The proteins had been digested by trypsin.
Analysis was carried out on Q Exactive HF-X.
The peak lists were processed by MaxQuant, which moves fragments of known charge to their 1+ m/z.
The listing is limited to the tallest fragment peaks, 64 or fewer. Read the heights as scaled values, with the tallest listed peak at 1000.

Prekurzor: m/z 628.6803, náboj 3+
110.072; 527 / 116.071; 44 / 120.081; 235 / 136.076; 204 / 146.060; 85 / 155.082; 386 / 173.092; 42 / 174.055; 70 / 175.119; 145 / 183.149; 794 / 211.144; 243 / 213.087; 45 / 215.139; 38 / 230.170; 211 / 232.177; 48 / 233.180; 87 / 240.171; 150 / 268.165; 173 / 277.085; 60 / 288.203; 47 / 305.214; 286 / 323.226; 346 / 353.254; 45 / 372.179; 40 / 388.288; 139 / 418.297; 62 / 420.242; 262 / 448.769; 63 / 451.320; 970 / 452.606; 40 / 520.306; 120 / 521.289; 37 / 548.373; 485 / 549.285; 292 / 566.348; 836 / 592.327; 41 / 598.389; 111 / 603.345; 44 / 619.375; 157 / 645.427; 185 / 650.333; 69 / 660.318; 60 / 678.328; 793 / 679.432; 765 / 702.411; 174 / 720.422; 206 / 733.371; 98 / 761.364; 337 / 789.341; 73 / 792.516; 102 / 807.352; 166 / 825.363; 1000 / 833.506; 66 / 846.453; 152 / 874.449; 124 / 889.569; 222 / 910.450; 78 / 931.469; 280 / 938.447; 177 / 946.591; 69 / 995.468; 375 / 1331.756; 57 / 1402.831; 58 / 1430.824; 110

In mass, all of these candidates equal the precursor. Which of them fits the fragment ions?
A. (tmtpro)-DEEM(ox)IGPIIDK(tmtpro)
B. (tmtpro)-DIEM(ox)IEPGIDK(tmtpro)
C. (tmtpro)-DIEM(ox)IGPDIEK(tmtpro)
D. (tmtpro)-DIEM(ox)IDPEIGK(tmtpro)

It is A, (tmtpro)-DEEM(ox)IGPIIDK(tmtpro).

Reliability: 0.99
Annotation: 155.08: internal GP, 183.15: internal PI-28, 211.14: internal PI, 268.17: internal IGP, 277.09: internal EM(ox), 305.21: whole tag, 420.24: b1, 451.32: y1, 521.29: a2, 549.29: b2, 566.35: y2, 650.33: a3, 660.32: b3-18, 678.33: b3, 679.43: y3, 761.36: b4-64, 792.52: y4, 807.35: b4-18, 825.36: b4, 874.45: b5-64, 889.57: y5, 910.45: a5, 931.47: b6-64, 938.45: b5, 946.59: y6, 995.47: b6